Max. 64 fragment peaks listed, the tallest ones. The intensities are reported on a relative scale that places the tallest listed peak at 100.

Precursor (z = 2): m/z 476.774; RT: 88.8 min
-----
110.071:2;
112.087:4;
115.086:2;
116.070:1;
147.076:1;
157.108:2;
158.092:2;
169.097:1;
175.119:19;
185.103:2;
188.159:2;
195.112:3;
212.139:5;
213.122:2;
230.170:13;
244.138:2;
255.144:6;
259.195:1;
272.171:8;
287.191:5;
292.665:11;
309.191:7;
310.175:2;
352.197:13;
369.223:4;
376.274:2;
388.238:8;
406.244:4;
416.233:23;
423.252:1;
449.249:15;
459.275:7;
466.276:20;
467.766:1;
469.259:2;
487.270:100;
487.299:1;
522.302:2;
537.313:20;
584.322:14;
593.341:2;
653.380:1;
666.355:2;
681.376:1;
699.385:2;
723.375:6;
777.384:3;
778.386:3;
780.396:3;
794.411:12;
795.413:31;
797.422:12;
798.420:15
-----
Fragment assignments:
m/z 112.087: imm. R-NH3
m/z 157.108: y1-H2O
m/z 158.092: y1-NH3
m/z 169.097: internal-AP
m/z 175.119: y1
m/z 195.112: internal-PP
m/z 230.170: tag ion
m/z 255.144: y2-NH3
m/z 259.195: a1
m/z 272.171: y2
m/z 287.191: b1
m/z 352.197: y3-NH3
m/z 369.223: y3
m/z 388.238: a2
m/z 416.233: b2
m/z 449.249: y4-NH3
m/z 459.275: a3
m/z 466.276: y4
m/z 467.766: precursor-H2O^2
m/z 469.259: b3-H2O
m/z 487.270: b3
m/z 537.313: y5
m/z 584.322: b4
m/z 653.380: a5
m/z 666.355: y6
m/z 681.376: b5
Peptide matches:
- [TMT6plex]-GEAPPPR - 0.99
PTMs: a TMT 6/10/11-plex tag on the N-terminus
Theoretical neutral mass: 951.5341 Da
Share of listed intensity explained: 68%
Residues whose order the peaks leave open: none

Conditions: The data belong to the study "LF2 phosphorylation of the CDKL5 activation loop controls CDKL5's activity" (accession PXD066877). In terms of species, the sample is from Chlamydomonas reinhardtii. Recorded for this sample: method: TMT 6-plex, Q Exactive Plus. Protein cleavage by trypsin. The data were collected using HCD fragmentation.